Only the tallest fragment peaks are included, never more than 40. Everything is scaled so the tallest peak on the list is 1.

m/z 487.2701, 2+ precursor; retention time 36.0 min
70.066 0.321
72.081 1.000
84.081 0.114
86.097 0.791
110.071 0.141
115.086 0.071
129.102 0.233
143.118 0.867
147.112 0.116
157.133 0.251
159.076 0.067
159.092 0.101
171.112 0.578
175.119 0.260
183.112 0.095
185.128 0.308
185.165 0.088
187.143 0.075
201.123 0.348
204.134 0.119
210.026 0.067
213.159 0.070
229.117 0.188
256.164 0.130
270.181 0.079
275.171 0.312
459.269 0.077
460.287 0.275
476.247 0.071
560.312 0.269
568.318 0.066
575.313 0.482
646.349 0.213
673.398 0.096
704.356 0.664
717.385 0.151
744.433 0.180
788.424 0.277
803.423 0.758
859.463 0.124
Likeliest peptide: AVVEDATLR
Certainty: 99%
PTMs: none | Formula: C41H72N12O15 | Calculated mass: 972.5240 Da | Precursor mass error: +1.7 ppm | Explained intensity: 60% | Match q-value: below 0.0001 | From protein: Hydroxydechloroatrazine ethylaminohydrolase (RAM_09745, A0A9R0U798) | Position in protein: 416-424 | Species: Amycolatopsis mediterranei | Precursor neutral mass: 972.526 Da | Order not fixed by the main ion series: A1-V2, A6-L8
Fragment assignments:
70.066 0.321 unassigned
72.081 1.000 V immonium
84.081 0.114 unassigned
86.097 0.791 L/I immonium
110.071 0.141 unassigned
115.086 0.071 unassigned
129.102 0.233 unassigned
143.118 0.867 a2
147.112 0.116 unassigned
157.133 0.251 unassigned
159.076 0.067 unassigned
159.092 0.101 unassigned
171.112 0.578 b2
175.119 0.260 y1
183.112 0.095 unassigned
185.128 0.308 unassigned
185.165 0.088 unassigned
187.143 0.075 unassigned
201.123 0.348 internal-VE-CO
204.134 0.119 unassigned
210.026 0.067 unassigned
213.159 0.070 unassigned
229.117 0.188 internal-VE
256.164 0.130 unassigned
270.181 0.079 b3
275.171 0.312 unassigned
459.269 0.077 unassigned
460.287 0.275 y4
476.247 0.071 unassigned
560.312 0.269 unassigned
568.318 0.066 unassigned
575.313 0.482 y5
646.349 0.213 unassigned
673.398 0.096 unassigned
704.356 0.664 y6
717.385 0.151 unassigned
744.433 0.180 unassigned
788.424 0.277 unassigned
803.423 0.758 y7
859.463 0.124 unassigned

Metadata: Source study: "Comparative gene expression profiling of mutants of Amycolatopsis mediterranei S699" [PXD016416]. In terms of species, the sample is from Amycolatopsis mediterranei S699. Recorded for this sample: material: cells. Digest: trypsin. Instrument: Q Exactive.